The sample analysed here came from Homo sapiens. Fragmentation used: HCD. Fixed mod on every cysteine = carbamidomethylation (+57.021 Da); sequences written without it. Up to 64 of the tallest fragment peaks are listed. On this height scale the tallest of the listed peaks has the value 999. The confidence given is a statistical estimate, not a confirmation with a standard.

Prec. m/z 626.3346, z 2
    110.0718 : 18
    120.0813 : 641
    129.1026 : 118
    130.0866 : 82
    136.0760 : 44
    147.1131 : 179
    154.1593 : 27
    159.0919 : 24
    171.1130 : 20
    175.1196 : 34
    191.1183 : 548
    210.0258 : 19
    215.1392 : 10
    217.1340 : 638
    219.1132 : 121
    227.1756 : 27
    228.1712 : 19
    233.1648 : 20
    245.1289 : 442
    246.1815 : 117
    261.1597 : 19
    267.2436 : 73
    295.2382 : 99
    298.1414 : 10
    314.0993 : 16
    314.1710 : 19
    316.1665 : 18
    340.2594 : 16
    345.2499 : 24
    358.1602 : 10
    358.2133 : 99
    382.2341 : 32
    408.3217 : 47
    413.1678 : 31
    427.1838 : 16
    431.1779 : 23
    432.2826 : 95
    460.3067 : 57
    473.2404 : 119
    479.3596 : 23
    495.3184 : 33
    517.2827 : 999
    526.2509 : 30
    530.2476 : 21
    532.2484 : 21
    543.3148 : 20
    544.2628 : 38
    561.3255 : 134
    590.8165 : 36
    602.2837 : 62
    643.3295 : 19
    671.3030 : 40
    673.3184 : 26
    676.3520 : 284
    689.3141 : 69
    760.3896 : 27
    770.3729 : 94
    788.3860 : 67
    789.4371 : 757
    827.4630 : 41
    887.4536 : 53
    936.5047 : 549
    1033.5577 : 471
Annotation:
| m/z | ion |
|---|---|
| 147.1131 | y1 +K |
| 246.1815 | y2 +V |
| 345.2499 | y3 +V |
| 432.2826 | y4 +S |
| 561.3255 | y5 +E |
| 676.3520 | y6 +D |
| 789.4371 | y7 +L |
| 936.5047 | y8 +F |
| 1033.5577 | y9 +P |
| 517.2827 | y9++ |
| 590.8165 | y10++ +F |
| 219.1132 | b2 +AF |
| 316.1665 | b3 +P |
| 129.1026 | y1-H2O |
| 130.0866 | y1-NH3 |
| 228.1712 | y2-H2O |
| 543.3148 | y5-H2O |
| 191.1183 | a2 |
| 217.1340 | internal FP-CO |
| 233.1648 | internal FL-CO |
| 245.1289 | internal FP |
| 261.1597 | internal FL |
| 358.1602 | internal LDE |
| 358.2133 | internal PFL |
| 431.1779 | internal DESV |
| 473.2404 | internal PFLD |
| 602.2837 | internal PFLDE |
| 689.3141 | internal PFLDES |
| 120.0813 | Imm-F |
Peptide: AFPFLDESVVK, probability 0.99
Chemical formula: C60H90N12O17 | Monoisotopic mass: 1250.6547 Da | Mass error: -0.0 ppm | Matched intensity: 85% | Bond coverage: 10 of 10 | Source protein: Flavin-containing monooxygenase 1 (FMO1, Q01740) | Species: Homo sapiens | Measured neutral mass: 1250.655 Da